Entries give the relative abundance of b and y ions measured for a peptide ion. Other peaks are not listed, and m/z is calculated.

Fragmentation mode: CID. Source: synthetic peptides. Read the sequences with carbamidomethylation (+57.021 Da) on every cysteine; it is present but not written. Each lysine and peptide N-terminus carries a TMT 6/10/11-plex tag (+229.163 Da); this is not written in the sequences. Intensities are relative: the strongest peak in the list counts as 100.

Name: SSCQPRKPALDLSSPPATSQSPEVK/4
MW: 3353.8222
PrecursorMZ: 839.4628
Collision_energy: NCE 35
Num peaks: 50
351.223 13 y4²⁺
376.276 10 y1
475.344 9 y2
502.285 1 y7²⁺
552.809 1 y8²⁺
566.984 16 b11³⁺
604.387 6 y3
633.689 2 b13³⁺
636.854 2 y10²⁺
651.871 2 b7²⁺
662.700 8 b14³⁺
685.380 41 y11²⁺
692.323 2 b4
695.051 5 b15³⁺
700.398 3 b8²⁺
701.440 66 y4
727.401 2 b16³⁺
728.896 3 y12²⁺
735.916 1 b9²⁺
751.081 12 b17³⁺
772.412 2 y13²⁺
784.763 27 b18³⁺
788.472 27 y5
789.376 12 b5
792.458 3 b10²⁺
804.125 13 y19³⁺
813.774 19 b19³⁺
828.954 2 y14²⁺
849.972 19 b11²⁺
856.158 12 y20³⁺
885.471 100 b21³⁺
886.467 79 y15²⁺
906.514 1 b12²⁺
916.530 5 y6
917.822 3 b22³⁺
950.030 7 b13²⁺
960.836 13 b23³⁺
978.528 2 y17²⁺
984.539 15 y23³⁺
993.546 43 b14²⁺
1003.562 7 y7
1027.054 1 y18²⁺
1104.610 2 y8
1126.117 8 b17²⁺
1176.641 9 b18²⁺
1220.157 5 b19²⁺
1272.700 3 y10
1284.186 14 b20²⁺
1327.702 23 b21²⁺
1369.752 1 y11

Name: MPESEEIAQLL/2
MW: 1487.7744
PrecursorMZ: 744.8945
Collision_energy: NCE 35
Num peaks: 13
361.211 29 b1
373.245 29 y3
444.282 29 y4
557.366 29 y5
587.306 14 b3
674.338 29 b4
686.408 29 y6
803.381 29 b5
932.423 86 b6
1045.507 100 b7
1116.544 57 b8
1128.578 14 y10
1244.603 57 b9

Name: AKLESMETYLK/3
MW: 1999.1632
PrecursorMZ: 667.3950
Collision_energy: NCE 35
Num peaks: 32
301.207 3 b1
329.736 7 b2²⁺
376.276 35 y1
377.239 5 y4²⁺
386.278 6 b3²⁺
450.800 62 b4²⁺
489.360 44 y2
494.316 37 b5²⁺
550.797 5 y7²⁺
559.836 21 b6²⁺
615.318 5 y8²⁺
624.357 100 b7²⁺
652.423 47 y3
658.465 3 b2
674.881 45 b8²⁺
753.471 42 y4
756.413 23 b9²⁺
771.549 2 b3
812.955 27 b10²⁺
850.489 9 y10²⁺
882.513 16 y5
900.592 6 b4
987.624 2 b5
1013.554 6 y6
1100.586 16 y7
1118.664 2 b6
1229.629 3 y8
1247.707 3 b7
1342.713 2 y9
1348.755 1 b8
1511.818 1 b9
1624.902 1 b10

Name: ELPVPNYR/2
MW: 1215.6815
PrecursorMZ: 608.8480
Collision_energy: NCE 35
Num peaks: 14
175.119 3 y1
338.182 4 y2
359.213 64 b1
429.745 1 y7²⁺
452.225 1 y3
472.297 71 b2
549.278 23 y4
569.350 11 b3
648.346 2 y5
668.418 80 b4
745.399 100 y6
858.483 48 y7
879.514 13 b6
1042.577 11 b7

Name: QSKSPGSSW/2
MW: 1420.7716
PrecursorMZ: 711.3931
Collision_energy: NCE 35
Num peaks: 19
292.129 3 y2
358.229 22 b1
379.161 1 y3
436.183 4 y4
445.261 59 b2
493.805 5 b5²⁺
522.316 42 b6²⁺
532.782 3 y8²⁺
533.235 38 y5
565.832 100 b7²⁺
609.348 78 b8²⁺
620.267 14 y6
802.519 24 b3
889.551 48 b4
977.525 13 y7
1043.625 4 b6
1064.557 41 y8
1130.657 3 b7
1217.689 2 b8

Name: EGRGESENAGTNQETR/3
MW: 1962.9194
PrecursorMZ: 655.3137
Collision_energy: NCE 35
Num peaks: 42
276.167 49 y2
286.671 5 b3²⁺
315.182 2 b4²⁺
324.159 1 y5²⁺
359.213 7 b1
379.703 16 b5²⁺
405.209 4 y3
416.234 3 b2
423.219 6 b6²⁺
438.712 1 y8²⁺
487.741 28 b7²⁺
533.268 7 y4
544.762 24 b8²⁺
560.255 1 y10²⁺
572.335 5 b3
580.281 16 b9²⁺
608.791 15 b10²⁺
629.357 5 b4
647.311 14 y5
659.315 3 b11²⁺
668.292 4 y12²⁺
716.337 21 b12²⁺
748.358 6 y6
758.399 4 b5
774.854 1 y14²⁺
780.366 41 b13²⁺
803.364 19 y15²⁺
805.380 28 y7
844.887 100 b14²⁺
845.431 80 b6
876.417 13 y8
895.411 22 b15²⁺
974.474 4 b7
990.460 18 y9
1088.517 1 b8
1119.503 1 y10
1159.554 2 b9
1206.535 6 y11
1216.576 1 b10
1317.623 1 b11
1392.599 2 y13
1431.666 1 b12

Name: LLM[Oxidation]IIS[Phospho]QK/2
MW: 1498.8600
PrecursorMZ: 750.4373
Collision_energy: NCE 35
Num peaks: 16
343.254 46 b1
376.276 48 y1
449.254 4 y5²⁺
456.338 53 b2
504.334 100 y2
579.314 3 y7²⁺
603.374 48 b3
671.333 55 y3
716.458 43 b4
784.417 7 y4
829.542 45 b5
897.501 13 y5
996.540 10 b6
1044.536 16 y6
1124.599 8 b7
1157.620 13 y7

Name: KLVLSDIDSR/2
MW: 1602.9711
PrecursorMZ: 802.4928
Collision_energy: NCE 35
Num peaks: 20
262.151 46 y2
377.178 1 y3
490.262 27 y4
500.352 1 b5²⁺
557.865 11 b6²⁺
587.428 15 b1
605.289 2 y5
614.407 2 b7²⁺
671.921 10 b8²⁺
692.321 4 y6
700.512 10 b2
715.437 7 b9²⁺
904.473 4 y8
912.665 6 b4
999.697 3 b5
1017.557 11 y9
1114.724 62 b6
1227.808 4 b7
1342.835 100 b8
1429.867 4 b9

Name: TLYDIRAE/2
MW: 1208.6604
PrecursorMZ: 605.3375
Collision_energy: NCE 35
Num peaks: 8
331.218 2 b1
444.302 2 b2
488.283 100 y4
496.292 8 b6²⁺
531.811 4 b7²⁺
722.392 99 b4
835.476 2 b5
879.457 2 y7

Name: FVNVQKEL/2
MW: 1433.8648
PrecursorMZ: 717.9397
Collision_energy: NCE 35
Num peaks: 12
377.239 33 b1
476.307 22 b2
587.871 43 b6²⁺
590.350 32 b3
618.402 23 y3
652.392 100 b7²⁺
689.418 24 b4
746.461 26 y4
817.477 20 b5
845.529 21 y5
959.572 54 y6
1058.641 46 y7